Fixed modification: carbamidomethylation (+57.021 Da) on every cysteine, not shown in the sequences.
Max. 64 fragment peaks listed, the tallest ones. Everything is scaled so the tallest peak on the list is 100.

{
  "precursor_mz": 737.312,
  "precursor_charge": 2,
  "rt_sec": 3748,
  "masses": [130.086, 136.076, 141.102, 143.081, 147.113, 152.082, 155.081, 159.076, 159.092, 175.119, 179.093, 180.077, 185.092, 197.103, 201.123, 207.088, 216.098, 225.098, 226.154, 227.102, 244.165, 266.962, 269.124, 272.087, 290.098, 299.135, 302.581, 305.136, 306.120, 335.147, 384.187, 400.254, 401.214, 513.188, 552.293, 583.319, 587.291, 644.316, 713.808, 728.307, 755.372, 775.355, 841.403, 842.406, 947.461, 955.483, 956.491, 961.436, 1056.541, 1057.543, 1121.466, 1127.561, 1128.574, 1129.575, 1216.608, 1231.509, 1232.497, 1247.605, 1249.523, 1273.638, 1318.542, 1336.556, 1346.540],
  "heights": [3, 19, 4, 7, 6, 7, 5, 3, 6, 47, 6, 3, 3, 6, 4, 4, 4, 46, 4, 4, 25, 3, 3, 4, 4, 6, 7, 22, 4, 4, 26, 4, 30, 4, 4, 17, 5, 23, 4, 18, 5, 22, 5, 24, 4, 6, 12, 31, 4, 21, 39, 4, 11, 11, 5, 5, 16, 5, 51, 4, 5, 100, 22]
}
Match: HSQCWMGWPER
ID confidence: almost certain, 99%
Elemental formula: C64H88N20O17S2
Monoisotopic mass: 1472.6078 Da
Bonds covered: 9 of 10
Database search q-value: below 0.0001
Organism: Cajanus cajan
Measured neutral mass: 1472.609 Da
Stretches of unproven order: P9-E10
Labelled peaks: 175.119 -> y1; 401.214 -> y3; 587.291 -> y4; 644.316 -> y5; 775.355 -> y6; 961.436 -> y7; 1121.466 -> y8; 1249.523 -> y9; 1336.556 -> y10; 225.098 -> b2; 513.188 -> b4; 384.187 -> y3-NH3; 1231.509 -> y9-H2O; 1232.497 -> y9-NH3; 1318.542 -> y10-H2O; 207.088 -> b2-H2O; 335.147 -> b3-H2O; 197.103 -> a2; 728.307 -> prec-H2O++; 216.098 -> internal SQ; 227.102 -> internal PE; 159.092 -> imm. W

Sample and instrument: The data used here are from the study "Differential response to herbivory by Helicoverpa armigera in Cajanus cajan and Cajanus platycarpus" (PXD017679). The sample was taken from Cajanus cajan. Leaf proteomes of pod borer susceptible Cajanus cajan and resistant wild relative Cajanus platycarpus are compared after Helicoverpa armigera herbivory. The design likely includes control and herbivore-fed leaves at time points such as 96 h. Experimental condition: material: leaf. Digestion was done with trypsin. Source instrument: Q Exactive HF.